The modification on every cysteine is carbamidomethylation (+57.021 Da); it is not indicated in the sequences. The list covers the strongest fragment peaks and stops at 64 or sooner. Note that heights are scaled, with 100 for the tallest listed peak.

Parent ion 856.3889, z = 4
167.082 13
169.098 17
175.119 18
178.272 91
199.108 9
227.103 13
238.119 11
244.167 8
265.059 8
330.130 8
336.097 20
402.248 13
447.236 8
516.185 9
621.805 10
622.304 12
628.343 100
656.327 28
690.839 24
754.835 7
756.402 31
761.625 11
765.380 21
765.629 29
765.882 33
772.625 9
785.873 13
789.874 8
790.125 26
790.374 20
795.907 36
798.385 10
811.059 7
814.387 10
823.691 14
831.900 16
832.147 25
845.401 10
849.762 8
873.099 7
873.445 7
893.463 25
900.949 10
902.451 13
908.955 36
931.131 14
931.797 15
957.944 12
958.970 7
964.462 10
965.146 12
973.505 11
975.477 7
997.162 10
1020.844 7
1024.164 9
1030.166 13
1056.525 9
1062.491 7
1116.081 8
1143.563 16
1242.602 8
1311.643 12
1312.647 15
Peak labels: no ion series assigned
Suggested sequence: unassigned

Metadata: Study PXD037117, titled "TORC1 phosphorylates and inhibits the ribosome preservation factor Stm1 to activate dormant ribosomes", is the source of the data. The study covers Saccharomyces cerevisiae and Homo sapiens. Conditions of this sample: extract: phosphopeptides (Fe(III)-IMAC enrichment). Instrument used: Orbitrap Fusion Lumos.